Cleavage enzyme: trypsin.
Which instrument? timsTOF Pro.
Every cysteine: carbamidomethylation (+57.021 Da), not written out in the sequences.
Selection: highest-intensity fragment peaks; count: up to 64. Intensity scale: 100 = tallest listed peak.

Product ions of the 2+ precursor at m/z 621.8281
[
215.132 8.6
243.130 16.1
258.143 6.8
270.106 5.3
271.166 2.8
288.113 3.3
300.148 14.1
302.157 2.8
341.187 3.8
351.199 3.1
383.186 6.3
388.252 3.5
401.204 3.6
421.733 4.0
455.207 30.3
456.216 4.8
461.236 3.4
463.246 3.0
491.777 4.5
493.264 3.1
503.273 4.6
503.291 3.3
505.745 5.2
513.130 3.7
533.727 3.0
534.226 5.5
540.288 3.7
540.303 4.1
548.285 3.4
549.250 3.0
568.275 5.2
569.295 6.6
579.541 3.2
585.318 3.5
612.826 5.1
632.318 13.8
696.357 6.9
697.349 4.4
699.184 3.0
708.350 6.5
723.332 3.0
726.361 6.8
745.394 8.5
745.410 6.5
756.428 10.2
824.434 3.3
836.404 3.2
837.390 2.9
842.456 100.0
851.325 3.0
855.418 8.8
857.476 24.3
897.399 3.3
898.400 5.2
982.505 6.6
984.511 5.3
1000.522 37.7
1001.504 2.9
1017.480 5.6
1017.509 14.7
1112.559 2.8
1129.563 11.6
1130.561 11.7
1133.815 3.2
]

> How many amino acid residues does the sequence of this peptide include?
Residue count: 11.

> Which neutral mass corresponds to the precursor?
1241.642 Da, which is the difference m/z − 1.00728 multiplied by 2.

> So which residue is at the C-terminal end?
K, that is, lysine.

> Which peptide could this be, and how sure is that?
  IEGTPLEDIQK | 0.99

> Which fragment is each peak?
- 388.252: y(3)
- 503.291: y(4)
- 632.318: y(5)
- 745.410: y(6)
- 842.456: y(7)
- 421.733: y(7)++
- 1000.522: y(9)
- 1129.563: y(10)
- 243.130: b(2)
- 300.148: b(3)
- 401.204: b(4)
- 855.418: b(8)
- 258.143: y(2)-NH3
- 824.434: y(7)-H2O
- 463.246: y(8)-H2O++
- 982.505: y(9)-H2O
- 1112.559: y(10)-NH3
- 383.186: b(4)-H2O
- 837.390: b(8)-H2O
- 612.826: precursor-H2O++
- 1130.561: y(10) 13C

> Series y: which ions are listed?
y3, y4, y5, y6, y7, y9 and y10.

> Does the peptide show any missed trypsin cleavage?
Missed sites: 0.